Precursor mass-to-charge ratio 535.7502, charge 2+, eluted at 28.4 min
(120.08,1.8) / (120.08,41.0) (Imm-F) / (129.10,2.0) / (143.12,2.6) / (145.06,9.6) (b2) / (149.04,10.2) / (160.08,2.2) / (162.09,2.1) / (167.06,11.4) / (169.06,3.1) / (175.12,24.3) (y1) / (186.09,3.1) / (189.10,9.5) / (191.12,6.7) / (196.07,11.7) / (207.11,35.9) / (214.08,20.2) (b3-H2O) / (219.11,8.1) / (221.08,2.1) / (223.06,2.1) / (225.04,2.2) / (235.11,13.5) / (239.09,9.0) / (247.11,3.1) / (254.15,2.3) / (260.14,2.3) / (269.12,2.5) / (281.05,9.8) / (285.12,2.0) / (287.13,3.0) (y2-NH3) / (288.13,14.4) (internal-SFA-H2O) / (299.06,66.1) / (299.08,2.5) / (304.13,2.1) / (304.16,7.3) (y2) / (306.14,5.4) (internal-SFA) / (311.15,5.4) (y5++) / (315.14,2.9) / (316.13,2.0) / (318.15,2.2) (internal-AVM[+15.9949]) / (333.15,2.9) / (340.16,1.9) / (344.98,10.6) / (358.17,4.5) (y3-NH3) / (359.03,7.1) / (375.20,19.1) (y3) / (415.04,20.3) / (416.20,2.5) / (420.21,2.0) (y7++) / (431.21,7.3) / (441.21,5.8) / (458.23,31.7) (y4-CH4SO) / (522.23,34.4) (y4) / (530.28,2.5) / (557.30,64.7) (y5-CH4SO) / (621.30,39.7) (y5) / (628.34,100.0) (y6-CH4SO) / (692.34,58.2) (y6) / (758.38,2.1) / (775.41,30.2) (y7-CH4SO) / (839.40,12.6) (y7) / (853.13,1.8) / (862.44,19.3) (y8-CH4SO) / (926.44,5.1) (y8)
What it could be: {"GSSFAVM[+15.9949]AER": "99%"}
Modifications: oxidation on M7
Precursor mass error: -0.4 ppm
Bonds covered: 8 of 9
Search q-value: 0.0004
Residues whose order the peaks leave open: G1-S2

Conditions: Proteolysis: trypsin. The data come from Orbitrap Fusion.